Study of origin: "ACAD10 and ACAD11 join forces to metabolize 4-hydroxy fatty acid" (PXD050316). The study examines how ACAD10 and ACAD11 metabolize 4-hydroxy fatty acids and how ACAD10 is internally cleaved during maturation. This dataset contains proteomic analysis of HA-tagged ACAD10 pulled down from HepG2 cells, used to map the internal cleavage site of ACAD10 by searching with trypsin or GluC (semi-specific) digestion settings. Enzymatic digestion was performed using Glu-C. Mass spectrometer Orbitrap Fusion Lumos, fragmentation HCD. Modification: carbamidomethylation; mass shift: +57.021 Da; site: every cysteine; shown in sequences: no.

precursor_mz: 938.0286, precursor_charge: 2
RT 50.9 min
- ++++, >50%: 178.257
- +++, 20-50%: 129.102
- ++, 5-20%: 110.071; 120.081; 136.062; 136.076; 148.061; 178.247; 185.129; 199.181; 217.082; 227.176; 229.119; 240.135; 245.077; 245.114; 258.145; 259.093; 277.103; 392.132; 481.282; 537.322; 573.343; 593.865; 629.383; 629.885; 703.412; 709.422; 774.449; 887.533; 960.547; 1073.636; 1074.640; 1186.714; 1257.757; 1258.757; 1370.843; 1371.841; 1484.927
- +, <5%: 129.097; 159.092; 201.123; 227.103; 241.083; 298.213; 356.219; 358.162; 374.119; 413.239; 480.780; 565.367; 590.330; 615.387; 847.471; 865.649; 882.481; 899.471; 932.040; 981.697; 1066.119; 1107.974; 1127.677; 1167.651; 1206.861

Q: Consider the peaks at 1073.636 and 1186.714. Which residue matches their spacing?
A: The observed gap, 113.078, agrees with the residue mass of leucine or isoleucine (L/I), 113.084.

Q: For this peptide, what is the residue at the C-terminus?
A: Glutamate [E].

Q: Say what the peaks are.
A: 148.061 [y1] | 277.103 [y2] | 392.132 [y3] | 227.176 [b2] | 356.219 [b3] | 709.422 [b7] | 960.547 [b10] | 480.780 [b10(2+)] | 1073.636 [b11] | 537.322 [b11(2+)] | 1186.714 [b12] | 593.865 [b12(2+)] | 1257.757 [b13] | 629.383 [b13(2+)] | 1370.843 [b14] | 259.093 [y2-18] | 374.119 [y3-18] | 199.181 [a2] | 298.213 [internal-ILA] | 358.162 [internal-LDE] | 413.239 [internal-ALLD] | 629.885 [b13(2+)+i] | 1074.640 [b11+i] | 1258.757 [b13+i]

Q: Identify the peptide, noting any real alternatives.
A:
#1 LIEKPAGPPGILALLDEE (99%)

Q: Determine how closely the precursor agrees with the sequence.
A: The deviation from the calculated m/z of 938.0273 is +1.4 ppm.

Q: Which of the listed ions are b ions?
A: b2, b3, b7, b10, b11, b12, b13 and b14.

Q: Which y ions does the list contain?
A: y1, y2 and y3.

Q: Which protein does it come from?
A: Myosin-9 (MYH9, P35579), residues 514 to 531.